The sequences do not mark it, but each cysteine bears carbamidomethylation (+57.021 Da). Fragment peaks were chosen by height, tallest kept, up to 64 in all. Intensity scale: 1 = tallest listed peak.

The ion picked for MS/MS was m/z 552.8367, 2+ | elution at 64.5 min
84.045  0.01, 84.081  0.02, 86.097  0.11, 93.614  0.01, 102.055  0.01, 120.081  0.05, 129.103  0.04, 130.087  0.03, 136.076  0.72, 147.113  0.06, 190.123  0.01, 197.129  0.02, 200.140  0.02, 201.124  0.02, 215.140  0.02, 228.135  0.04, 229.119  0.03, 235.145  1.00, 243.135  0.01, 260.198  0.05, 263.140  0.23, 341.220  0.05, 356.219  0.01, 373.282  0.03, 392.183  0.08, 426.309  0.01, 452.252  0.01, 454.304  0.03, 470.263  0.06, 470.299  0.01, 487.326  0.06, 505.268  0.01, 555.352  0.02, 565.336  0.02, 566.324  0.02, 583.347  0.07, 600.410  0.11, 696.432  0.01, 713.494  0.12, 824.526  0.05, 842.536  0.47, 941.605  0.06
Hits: {"VYELINLLK": "very strong"}
Elemental formula: C53H89N11O14; Theoretical neutral mass: 1103.6590 Da; Mass error: -0.2 ppm; Share of listed intensity explained: 91%; Residues the ladder does not order: V1-Y2
Explained peaks: 84.045: Imm-E-H2O; 84.081: Imm-K-NH3; 86.097: Imm-L/I; 102.055: Imm-E; 129.103: y(1)-H2O; 130.087: y(1)-NH3; 136.076: Imm-Y; 147.113: y(1); 200.140: internal IN-CO; 215.140: internal EL-CO; 228.135: internal IN; 235.145: a(2); 243.135: internal EL; 260.198: y(2); 263.140: b(2); 341.220: internal LIN; 356.219: internal ELI; 373.282: y(3); 392.183: b(3); 454.304: internal LINL; 470.263: internal ELIN; 470.299: y(4)-NH3; 487.326: y(4); 505.268: b(4); 600.410: y(5); 713.494: y(6); 824.526: y(7)-H2O; 842.536: y(7)

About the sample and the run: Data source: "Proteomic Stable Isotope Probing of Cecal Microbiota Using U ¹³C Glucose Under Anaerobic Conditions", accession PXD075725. Experimental condition: organism: mouse cecal microbiota; treatment: 100% U-13C glucose labelling; medium: deoxygenated M9 medium with 0.3 g/L sodium thioglycolate; setting: anaerobic incubation. Cleaved with trypsin. How were the spectra acquired? On Orbitrap Fusion Lumos, using HCD.